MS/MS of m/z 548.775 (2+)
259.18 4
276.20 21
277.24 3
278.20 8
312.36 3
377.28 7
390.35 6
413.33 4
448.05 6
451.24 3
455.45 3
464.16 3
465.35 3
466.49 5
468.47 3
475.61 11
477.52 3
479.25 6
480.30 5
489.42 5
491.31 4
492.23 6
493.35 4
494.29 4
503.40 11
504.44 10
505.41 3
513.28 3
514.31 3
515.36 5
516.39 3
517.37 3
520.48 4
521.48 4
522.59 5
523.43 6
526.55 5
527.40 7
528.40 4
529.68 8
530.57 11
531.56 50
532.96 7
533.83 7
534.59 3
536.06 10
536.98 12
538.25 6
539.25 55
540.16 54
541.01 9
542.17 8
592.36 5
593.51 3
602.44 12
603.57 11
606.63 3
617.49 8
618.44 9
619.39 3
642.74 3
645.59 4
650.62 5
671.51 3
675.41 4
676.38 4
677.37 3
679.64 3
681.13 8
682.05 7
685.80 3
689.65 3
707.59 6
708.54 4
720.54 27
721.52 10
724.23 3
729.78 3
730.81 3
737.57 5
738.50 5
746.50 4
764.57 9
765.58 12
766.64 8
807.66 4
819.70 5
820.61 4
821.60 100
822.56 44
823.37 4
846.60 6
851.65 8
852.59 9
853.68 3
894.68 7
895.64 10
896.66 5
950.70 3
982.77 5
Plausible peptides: {"FQGFQVNEK": "firm"}
Elemental formula: C50H73N13O15; Share of listed intensity explained: 25%; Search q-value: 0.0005; Order taken from the database: N7-E8
Assigned peaks: 276.20 -> y2 or b2 | 390.35 -> y3 | 475.61 -> y8++ | 489.42 -> y4 | 617.49 -> y5 | 707.59 -> b6 | 746.50 -> y6-H2O | 764.57 -> y6 | 821.60 -> y7 | 822.56 -> y7 isotope | 950.70 -> b8

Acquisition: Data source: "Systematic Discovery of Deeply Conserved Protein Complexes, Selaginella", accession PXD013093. The sample originates from Selaginella moellendorffii. Conditions of this sample: run type: fraction series; material: green tissue; extract: native protein extract, size exclusion chromatography; fraction: SEC fraction 20. Digestion was done with trypsin. Measured on Orbitrap Fusion Lumos. Fragment m/z values are accurate only to about 0.5.